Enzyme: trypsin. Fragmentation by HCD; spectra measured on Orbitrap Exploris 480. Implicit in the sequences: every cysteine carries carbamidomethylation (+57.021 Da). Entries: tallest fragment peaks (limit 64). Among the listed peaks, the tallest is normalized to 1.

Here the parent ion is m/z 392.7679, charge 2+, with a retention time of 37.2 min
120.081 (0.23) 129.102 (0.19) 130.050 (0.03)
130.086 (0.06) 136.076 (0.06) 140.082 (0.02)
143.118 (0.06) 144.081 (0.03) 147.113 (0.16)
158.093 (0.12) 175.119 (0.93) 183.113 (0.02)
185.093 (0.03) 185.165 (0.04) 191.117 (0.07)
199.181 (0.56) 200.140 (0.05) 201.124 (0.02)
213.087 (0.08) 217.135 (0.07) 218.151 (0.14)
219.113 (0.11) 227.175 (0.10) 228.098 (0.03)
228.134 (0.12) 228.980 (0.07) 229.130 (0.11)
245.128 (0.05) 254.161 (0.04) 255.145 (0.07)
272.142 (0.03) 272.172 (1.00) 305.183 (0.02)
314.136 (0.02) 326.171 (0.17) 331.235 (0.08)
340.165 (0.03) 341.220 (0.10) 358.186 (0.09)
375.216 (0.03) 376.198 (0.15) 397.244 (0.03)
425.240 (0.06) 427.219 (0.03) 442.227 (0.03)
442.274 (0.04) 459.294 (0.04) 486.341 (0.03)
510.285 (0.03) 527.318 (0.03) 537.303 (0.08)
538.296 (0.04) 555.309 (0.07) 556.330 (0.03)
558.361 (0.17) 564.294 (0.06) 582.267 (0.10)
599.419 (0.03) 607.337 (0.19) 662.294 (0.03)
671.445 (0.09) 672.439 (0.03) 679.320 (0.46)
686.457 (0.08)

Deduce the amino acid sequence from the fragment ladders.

The precursor at m/z 392.7679, charge 2+, has a neutral mass of 783.521 Da.

y ladder, starting at 19.018 for water plus a proton, read from the C-terminus:
y1 147.113: +128.095 = K
y2 218.151: +71.038 = A
y3 331.235: +113.084 = L/I
y4 459.294: +128.059 = Q
y5 558.361: +99.067 = V
y6 671.445: +113.084 = L/I
Mass difference, last y ion to MH+: 113.08 = L/I

Result: LLVQIAK, 783.522 Da (calculated). The masses do not tell L from I, so that choice is not read from the ladders.

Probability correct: 0.99
Ions assigned: 147.113 (y1 +K), 218.151 (y2 +A), 331.235 (y3 +I), 459.294 (y4 +Q), 558.361 (y5 +V), 671.445 (y6 +L), 227.175 (b2 +LL), 129.102 (y1-18), 130.086 (y1-17), 200.140 (y2-18), 201.124 (y2-17), 199.181 (a2), 341.220 (internal LVQ)